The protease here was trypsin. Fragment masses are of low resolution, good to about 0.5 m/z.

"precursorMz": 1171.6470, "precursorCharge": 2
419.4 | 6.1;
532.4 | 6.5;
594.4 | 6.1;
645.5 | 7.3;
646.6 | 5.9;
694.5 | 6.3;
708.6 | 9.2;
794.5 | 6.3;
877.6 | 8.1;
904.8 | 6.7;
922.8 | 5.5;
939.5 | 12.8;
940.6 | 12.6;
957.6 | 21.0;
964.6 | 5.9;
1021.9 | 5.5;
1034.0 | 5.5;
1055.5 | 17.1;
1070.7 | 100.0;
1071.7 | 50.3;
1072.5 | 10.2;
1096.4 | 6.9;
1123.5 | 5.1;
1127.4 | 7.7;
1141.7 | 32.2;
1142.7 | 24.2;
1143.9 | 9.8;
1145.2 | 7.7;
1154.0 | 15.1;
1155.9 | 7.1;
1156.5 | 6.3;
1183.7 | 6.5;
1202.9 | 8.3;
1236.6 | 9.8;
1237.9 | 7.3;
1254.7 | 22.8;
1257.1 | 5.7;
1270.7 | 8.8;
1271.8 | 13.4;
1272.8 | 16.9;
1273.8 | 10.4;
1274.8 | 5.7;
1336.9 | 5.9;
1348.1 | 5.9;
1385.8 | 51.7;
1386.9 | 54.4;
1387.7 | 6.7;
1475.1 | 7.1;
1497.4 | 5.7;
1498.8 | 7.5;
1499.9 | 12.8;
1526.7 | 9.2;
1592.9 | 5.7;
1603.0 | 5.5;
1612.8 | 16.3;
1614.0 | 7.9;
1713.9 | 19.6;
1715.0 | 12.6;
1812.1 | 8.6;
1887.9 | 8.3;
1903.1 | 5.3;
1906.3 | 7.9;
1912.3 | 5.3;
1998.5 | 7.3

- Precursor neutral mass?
  2341.279 Da [(m/z − 1.00728) × 2].

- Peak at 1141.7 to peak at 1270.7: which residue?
  The gap amounts to 129.0; the matching residue is glutamate (E) at residue mass 129.0.

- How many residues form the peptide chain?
  Number of residues: 23.

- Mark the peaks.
  419.4 (y5); 532.4 (y6 +I); 645.5 (y7 +I); 1070.7 (y11); 1141.7 (y12 +A); 1270.7 (y13 +E); 1385.8 (y14 +D); 1498.8 (y15 +I); 1612.8 (y16 +N); 1713.9 (y17 +T); 964.6 (y19²⁺ +TL); 957.6 (b9); 1272.8 (b12 +DEA); 939.5 (b9-H2O); 1055.5 (b10-NH3); 1183.7 (b11-H2O); 1254.7 (b12-H2O); 1071.7 (y11 iso1); 1142.7 (y12 iso1); 1273.8 (b12 iso1); 1386.9 (y14 iso1); 1614.0 (y16 iso1); 1715.0 (y17 iso1)

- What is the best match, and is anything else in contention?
  TITVTLTNIDEAPTNLIITGGGK
Confidence in the match: secure
Lower-ranked matches: none

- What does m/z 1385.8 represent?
  m/z 1385.8 = y14; the last 14 residues (DEAPTNLIITGGGK), charge 1+.

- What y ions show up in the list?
  y5, y6, y7, y11, y12, y13, y14, y15, y16, y17 and y19.

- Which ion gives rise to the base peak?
  m/z 1070.7 is identified as y11, representing the last 11 residues (PTNLIITGGGK), charge 1+.